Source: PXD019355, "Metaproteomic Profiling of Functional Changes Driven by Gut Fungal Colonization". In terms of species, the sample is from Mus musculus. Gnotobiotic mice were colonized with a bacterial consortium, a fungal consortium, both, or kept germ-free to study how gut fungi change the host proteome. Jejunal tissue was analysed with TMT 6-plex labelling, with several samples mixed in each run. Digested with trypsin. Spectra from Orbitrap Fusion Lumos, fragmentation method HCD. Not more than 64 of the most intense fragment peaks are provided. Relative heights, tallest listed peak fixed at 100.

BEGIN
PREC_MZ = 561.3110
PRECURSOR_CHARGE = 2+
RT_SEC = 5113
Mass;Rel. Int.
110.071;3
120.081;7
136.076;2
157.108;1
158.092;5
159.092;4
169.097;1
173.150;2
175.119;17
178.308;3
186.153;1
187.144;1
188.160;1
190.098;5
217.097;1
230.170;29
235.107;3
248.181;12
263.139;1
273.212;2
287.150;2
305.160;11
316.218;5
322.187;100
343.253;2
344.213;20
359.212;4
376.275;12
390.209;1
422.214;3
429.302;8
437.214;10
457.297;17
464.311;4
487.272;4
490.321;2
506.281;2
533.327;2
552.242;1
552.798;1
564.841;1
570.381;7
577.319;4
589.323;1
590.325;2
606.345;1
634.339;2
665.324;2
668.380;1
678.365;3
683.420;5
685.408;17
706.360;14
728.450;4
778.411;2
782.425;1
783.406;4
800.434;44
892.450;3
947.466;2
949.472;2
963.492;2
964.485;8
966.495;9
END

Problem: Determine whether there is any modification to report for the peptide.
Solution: Yes, it is modified: a TMT 6/10/11-plex tag on the N-terminus.

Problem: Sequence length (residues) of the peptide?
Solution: Residues: 7.

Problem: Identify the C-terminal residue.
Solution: Residue: arginine (R).

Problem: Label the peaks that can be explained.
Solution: 175.119 (y1 +R); 322.187 (y2 +F); 437.214 (y3 +D); 552.242 (y4 +D); 665.324 (y5 +L); 778.411 (y6 +I); 344.213 (b1 +[TMT6plex]-N); 457.297 (b2 +I); 570.381 (b3 +L); 685.408 (b4 +D); 800.434 (b5 +D); 157.108 (y1-H2O); 158.092 (y1-NH3); 305.160 (y2-NH3); 668.380 (b4-NH3); 782.425 (b5-H2O); 783.406 (b5-NH3); 316.218 (a1); 429.302 (a2); 552.798 (p-NH3²⁺); 120.081 (immonium F); 230.170 (whole tag)

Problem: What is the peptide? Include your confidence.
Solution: [TMT6plex]-NILDDFR
Conf.: very strong, 99%

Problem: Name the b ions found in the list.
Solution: b1, b2, b3, b4 and b5.